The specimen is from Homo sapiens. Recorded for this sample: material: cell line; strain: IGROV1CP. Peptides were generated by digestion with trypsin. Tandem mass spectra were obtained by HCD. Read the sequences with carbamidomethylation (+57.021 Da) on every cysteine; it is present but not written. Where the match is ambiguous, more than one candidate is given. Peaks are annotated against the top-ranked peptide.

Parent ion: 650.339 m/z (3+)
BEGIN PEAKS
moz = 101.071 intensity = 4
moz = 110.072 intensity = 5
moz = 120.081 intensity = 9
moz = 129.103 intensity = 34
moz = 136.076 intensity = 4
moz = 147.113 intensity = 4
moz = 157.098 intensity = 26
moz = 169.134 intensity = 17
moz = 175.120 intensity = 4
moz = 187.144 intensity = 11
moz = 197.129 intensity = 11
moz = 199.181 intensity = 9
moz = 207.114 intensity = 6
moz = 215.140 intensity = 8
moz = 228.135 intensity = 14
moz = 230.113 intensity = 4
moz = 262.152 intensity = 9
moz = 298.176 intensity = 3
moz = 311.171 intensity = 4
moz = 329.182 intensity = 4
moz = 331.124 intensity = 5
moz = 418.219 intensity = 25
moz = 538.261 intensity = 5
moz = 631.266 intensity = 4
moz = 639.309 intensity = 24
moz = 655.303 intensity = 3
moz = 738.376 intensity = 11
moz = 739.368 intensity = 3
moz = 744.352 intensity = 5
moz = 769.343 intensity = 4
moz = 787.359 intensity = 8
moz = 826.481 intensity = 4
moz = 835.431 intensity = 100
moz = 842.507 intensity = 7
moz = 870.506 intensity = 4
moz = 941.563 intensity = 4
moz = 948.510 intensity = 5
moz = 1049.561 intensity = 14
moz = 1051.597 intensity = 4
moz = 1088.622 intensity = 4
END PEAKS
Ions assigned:
- y1, 175.120
- y2, 262.152
- y4, 538.261
- y5, 639.309
- y6, 738.376
- y7, 835.431
- y7++, 418.219
- y8, 948.510
- y9, 1049.561
- b1, 157.098
- b2, 228.135
- b3, 329.182
- b7, 787.359
- b3-H2O, 311.171
- b7-H2O, 769.343
- a1, 129.103
- int(PV-CO), 169.134
- int(IT-CO), 187.144
- int(PV), 197.129
- int(IT), 215.140
- int(TQ), 230.113
- int(PVT), 298.176
- int(SNE), 331.124
- imm Q, 101.071
- imm F, 120.081
Possible identities:
1. [Carbamyl]-LATQSNEITIPVTFESR [0.99]
Matched intensity: 84%
Protein: Heat shock protein beta-1 (HSPB1, P04792)
Species: Homo sapiens
Precursor neutral mass: 1947.995 Da
Order not fixed by the main ion series: Q4-E7, F14-E15